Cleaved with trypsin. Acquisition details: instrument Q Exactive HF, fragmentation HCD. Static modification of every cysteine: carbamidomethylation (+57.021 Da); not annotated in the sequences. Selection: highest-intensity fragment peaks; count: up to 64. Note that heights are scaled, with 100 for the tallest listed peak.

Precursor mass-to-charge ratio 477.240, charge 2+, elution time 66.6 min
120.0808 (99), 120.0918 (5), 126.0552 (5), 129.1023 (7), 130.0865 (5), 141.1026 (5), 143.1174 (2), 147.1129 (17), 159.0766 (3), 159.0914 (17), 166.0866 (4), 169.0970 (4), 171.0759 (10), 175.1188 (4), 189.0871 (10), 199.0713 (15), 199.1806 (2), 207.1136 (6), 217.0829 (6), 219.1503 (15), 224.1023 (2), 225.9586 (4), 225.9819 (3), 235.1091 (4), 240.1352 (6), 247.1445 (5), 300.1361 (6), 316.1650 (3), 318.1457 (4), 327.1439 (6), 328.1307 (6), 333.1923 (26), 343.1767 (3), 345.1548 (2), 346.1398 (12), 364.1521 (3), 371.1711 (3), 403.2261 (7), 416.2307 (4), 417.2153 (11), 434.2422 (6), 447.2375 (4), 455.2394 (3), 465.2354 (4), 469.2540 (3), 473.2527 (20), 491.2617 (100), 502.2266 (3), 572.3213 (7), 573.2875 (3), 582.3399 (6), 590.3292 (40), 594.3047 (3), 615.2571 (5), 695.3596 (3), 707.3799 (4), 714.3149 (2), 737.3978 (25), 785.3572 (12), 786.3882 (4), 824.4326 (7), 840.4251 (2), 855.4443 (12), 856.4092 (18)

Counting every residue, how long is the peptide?
Residue count: 8.

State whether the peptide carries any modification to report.
Negative.

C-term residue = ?
K, lysine.

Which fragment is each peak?
147.1129 [y1+ +K], 333.1923 [y2+ +W], 434.2422 [y3+ +T], 491.2617 [y4+ +G], 590.3292 [y5+ +V], 737.3978 [y6+ +F], 824.4326 [y7+ +S], 217.0829 [b2+ +ES], 364.1521 [b3+ +F], 129.1023 [y1-H2O+], 130.0865 [y1-NH3+], 316.1650 [y2-NH3+], 416.2307 [y3-H2O+], 417.2153 [y3-NH3+], 473.2527 [y4-H2O+], 572.3213 [y5-H2O+], 199.0713 [b2-H2O+], 346.1398 [b3-H2O+], 502.2266 [b5-H2O+], 189.0871 [a2+], 159.0766 [internal GT], 207.1136 [internal SF-CO], 219.1503 [internal FV-CO], 235.1091 [internal SF], 247.1445 [internal FV], 327.1439 [internal GTW-H2O], 345.1548 [internal GTW], 120.0808 [F immonium], 159.0914 [W immonium]

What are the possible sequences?
ESFVGTWK, 0.99

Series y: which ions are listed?
y1, y2, y3, y4, y5, y6 and y7.